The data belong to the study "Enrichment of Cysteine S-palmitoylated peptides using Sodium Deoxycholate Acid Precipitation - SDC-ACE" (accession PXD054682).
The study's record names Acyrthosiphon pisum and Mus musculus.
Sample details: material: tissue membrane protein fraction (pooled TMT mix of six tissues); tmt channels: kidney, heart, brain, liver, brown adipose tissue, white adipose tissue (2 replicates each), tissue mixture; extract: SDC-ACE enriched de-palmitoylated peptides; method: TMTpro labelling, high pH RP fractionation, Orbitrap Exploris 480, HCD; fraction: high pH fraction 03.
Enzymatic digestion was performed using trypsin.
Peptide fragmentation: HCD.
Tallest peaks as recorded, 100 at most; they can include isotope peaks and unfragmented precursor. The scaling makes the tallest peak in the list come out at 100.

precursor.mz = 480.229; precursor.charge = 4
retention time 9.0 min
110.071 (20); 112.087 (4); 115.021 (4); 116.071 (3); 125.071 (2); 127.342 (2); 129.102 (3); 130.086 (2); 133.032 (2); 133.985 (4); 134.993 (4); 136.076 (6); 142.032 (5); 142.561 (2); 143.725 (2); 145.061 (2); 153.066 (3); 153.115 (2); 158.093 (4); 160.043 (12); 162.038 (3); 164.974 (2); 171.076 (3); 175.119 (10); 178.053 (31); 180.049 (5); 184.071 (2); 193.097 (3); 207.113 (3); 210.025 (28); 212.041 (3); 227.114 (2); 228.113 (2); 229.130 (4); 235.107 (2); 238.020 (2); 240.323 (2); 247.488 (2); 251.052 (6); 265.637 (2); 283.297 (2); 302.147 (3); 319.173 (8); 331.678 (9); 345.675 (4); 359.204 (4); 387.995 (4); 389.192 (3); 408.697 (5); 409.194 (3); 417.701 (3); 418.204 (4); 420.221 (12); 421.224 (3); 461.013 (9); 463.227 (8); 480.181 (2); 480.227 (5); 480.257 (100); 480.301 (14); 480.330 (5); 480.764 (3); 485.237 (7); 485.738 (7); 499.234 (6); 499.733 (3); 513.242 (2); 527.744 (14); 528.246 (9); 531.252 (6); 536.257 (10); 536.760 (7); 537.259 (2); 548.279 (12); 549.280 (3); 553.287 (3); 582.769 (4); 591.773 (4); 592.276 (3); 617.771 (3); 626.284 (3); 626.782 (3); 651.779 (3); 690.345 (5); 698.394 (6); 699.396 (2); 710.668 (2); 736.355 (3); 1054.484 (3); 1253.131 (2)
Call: TTRHGHSGYGQSTQTGSR (99%)
PTMs: none
Formula: C76H120N30O29
Calculated monoisotopic mass: 1916.8837 Da
Intensity explained: 35%
Protein: Filaggrin-2 (FLG2, Q5D862)
Position in protein: 2304-2321
Protein's organism: Homo sapiens
Peptide ends: one end was not made by the enzyme
Peak annotations:
* 175.119 = y1
* 319.173 = y3
* 420.221 = y4
* 548.279 = y5
* 736.355 = y7
* 359.204 = b3
* 553.287 = b5
* 690.345 = b6
* 345.675 = b6^2
* 389.192 = b7^2
* 417.701 = b8^2
* 499.234 = b9^2
* 1054.484 = b10
* 527.744 = b10^2
* 591.773 = b11^2
* 158.093 = y1-17
* 302.147 = y3-17
* 531.252 = y5-17
* 265.637 = y5-18^2
* 536.257 = b5-17
* 408.697 = b8-18^2
* 582.769 = b11-18^2
* 626.284 = b12-18^2
* 480.227 = precursor^4
* 145.061 = internal-SG
* 110.071 = Imm-H
* 112.087 = Imm-R-17
* 136.076 = Imm-Y
* 421.224 = y4 iso1
* 499.733 = b9^2 iso1
* 528.246 = b10^2 iso1
* 537.259 = b5-17 iso1
* 549.280 = y5 iso1
* 592.276 = b11^2 iso1
* 626.782 = b12-18^2 iso1